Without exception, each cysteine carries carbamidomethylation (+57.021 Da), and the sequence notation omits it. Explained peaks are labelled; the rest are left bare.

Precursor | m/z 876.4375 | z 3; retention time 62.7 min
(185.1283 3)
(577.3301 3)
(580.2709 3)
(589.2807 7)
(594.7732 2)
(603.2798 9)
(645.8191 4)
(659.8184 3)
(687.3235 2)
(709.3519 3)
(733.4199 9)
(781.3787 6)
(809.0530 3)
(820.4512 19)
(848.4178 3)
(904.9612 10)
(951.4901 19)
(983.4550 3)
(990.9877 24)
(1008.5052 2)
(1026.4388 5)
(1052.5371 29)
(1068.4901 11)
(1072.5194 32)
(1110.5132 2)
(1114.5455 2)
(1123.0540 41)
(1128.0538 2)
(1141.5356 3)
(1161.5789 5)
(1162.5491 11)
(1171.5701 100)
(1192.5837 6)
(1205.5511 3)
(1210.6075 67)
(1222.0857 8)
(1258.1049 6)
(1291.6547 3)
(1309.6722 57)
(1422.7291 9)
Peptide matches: unassigned
Observed mass: 2626.291 Da

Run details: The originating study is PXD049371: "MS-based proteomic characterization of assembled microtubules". organism=Bos taurus. Sample conditions: material: assembled microtubules from brain tubulin; treatment: assembly with GDP-tubulin. The peptides come from proteins digested with trypsin. The experiment used Q Exactive HF as its mass spectrometer.